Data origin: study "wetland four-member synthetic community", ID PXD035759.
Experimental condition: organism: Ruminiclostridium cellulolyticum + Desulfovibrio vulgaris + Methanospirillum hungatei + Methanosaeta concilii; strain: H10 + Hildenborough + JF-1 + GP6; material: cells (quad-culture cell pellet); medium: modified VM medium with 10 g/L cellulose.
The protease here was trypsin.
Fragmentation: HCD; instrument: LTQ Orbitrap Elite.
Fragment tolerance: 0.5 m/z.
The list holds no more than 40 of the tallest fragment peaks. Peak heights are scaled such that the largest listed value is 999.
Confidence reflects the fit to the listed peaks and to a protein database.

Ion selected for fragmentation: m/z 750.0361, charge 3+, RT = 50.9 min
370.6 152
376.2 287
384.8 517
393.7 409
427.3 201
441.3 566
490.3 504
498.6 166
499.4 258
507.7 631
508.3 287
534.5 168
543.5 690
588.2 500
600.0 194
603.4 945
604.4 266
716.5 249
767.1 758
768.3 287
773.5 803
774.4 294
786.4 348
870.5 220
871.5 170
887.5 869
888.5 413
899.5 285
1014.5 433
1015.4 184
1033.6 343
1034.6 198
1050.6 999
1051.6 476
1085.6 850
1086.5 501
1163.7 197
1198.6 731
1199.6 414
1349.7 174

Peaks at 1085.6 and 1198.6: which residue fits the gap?
The separation is 113.0, consistent with leucine or isoleucine (L/I) at residue mass 113.1.

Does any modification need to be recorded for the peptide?
No, there is none to report.

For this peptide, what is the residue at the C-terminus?
Arginine, R.

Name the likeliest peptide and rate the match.
RSDDNPTIDALYNGILNSNR
Reliability: almost certain, 99%
Next best: none close

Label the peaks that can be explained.
376.2  y3
393.7  b7(2+)
490.3  y4
507.7  b9(2+)
534.5  b10-H2O(2+)
543.5  b10(2+)
588.2  b5
600.0  b11(2+)
603.4  y5
604.4  y5 isotope
716.5  y6
767.1  b14(2+)
773.5  y7
774.4  y7 isotope
786.4  b7
870.5  y8-NH3
887.5  y8
888.5  y8 isotope
899.5  b8
1014.5  b9
1015.4  b9 isotope
1033.6  y9-NH3
1034.6  y9-NH3 isotope
1050.6  y9
1051.6  y9 isotope
1085.6  b10
1086.5  b10 isotope
1163.7  y10
1198.6  b11
1199.6  b11 isotope
1349.7  y12

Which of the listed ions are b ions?
b5, b7, b8, b9, b10, b11 and b14.

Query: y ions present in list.
y3, y4, y5, y6, y7, y8, y9, y10 and y12.

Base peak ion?
The peak at m/z 1050.6 is the ion y9, which here means the last 9 residues (YNGILNSNR), charge 1+.